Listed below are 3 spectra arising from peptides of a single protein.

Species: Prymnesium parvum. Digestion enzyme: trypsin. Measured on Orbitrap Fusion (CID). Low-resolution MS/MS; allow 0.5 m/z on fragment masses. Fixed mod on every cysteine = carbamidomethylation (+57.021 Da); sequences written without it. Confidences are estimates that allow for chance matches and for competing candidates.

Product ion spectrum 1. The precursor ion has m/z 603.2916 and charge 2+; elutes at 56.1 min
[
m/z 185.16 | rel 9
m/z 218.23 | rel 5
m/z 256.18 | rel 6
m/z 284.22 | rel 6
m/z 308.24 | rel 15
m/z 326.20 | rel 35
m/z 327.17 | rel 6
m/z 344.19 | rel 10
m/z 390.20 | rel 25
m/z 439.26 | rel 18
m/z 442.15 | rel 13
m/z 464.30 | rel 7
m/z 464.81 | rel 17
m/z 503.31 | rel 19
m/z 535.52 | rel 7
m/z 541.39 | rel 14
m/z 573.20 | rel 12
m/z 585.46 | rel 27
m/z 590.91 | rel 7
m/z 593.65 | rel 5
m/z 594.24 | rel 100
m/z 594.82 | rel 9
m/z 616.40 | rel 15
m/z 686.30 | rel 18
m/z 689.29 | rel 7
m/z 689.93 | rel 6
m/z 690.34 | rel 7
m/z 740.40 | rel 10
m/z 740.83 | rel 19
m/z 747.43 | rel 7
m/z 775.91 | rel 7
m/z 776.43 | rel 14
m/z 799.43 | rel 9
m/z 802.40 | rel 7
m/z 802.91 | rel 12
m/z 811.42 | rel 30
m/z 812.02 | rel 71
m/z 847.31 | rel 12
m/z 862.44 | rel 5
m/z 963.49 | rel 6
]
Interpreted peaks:
- y2, 218.23
- y4, 390.20
- y5, 503.31
- y6, 616.40
- y7, 747.43
- y8, 862.44
- y9, 963.49
- b3, 344.19
- b3-H2O, 326.20
- b4-NH3, 442.15
- b5-NH3, 573.20
- b6-NH3, 686.30
- b7-NH3, 799.43
- parent-H2O++, 594.24
Top hit: QNTDMLLGDAK
P(correct): 99%

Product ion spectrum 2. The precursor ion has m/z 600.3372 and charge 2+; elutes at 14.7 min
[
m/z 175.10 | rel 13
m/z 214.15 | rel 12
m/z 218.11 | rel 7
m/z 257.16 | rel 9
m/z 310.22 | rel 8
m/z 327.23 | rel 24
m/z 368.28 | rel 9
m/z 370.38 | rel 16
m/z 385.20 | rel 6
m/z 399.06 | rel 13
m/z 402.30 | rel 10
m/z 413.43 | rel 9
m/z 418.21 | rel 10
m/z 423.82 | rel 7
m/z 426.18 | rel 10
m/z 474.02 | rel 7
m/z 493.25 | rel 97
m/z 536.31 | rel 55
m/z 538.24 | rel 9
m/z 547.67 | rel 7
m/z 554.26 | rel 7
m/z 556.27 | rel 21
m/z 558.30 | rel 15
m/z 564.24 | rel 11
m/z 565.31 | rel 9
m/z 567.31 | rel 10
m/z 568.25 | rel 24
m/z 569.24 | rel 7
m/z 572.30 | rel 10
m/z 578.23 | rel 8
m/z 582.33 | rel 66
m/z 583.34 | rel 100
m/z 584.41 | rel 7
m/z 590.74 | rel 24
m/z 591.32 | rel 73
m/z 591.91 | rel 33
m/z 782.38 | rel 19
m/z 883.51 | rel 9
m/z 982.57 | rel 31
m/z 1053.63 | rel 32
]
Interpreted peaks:
- y2, 218.11
- y4, 418.21
- b3, 327.23
- b5, 556.27
- b7, 782.38
- b8, 883.51
- b9, 982.57
- b10, 1053.63
- b3-NH3, 310.22
- b5-H2O, 538.24
- parent-H2O++, 591.32
Top hit: RVAQTPETVAK
P(correct): 99%

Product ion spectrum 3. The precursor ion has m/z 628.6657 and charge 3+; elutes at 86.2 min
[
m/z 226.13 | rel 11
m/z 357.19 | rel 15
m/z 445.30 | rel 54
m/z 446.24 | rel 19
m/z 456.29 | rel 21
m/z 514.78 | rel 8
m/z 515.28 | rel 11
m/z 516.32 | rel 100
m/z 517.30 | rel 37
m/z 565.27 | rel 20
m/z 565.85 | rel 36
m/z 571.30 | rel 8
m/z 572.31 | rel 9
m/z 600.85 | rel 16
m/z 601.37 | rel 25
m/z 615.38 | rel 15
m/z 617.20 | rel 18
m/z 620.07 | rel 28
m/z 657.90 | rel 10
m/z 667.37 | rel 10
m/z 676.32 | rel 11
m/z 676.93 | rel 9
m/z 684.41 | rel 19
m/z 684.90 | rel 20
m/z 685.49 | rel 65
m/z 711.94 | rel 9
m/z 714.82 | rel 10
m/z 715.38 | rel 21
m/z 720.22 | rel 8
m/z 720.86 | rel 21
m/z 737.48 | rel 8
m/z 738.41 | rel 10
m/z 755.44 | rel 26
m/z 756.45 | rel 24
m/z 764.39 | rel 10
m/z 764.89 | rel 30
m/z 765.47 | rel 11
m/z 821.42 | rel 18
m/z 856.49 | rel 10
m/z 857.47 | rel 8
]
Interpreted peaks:
- y4, 445.30
- y5, 516.32
- y6, 615.38
- y11++, 514.78
- y12++, 565.27
- y13++, 600.85
- y15++, 714.82
- y16++, 764.89
- y17++, 821.42
- b4, 357.19
- b5, 456.29
- b6, 571.30
- b7, 684.41
- b8, 755.44
- b9, 856.49
- b15++, 684.90
- b16++, 720.86
- b3-H2O, 226.13
- b8-H2O, 737.48
- y4 M+1, 446.24
- y5 M+1, 517.30
Top hit: GSVIVDLATANGGNVAGNVR
P(correct): 99%

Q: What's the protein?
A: NAD(P) transhydrogenase, mitochondrial (AB1Y20_018514, A0AB34JNV4).

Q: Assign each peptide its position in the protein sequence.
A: RVAQTPETVAK (45-55), GSVIVDLATANGGNVAGNVR (308-327), QNTDMLLGDAK (1022-1032).

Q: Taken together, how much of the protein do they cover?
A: Coverage 4% (42/1044 residues).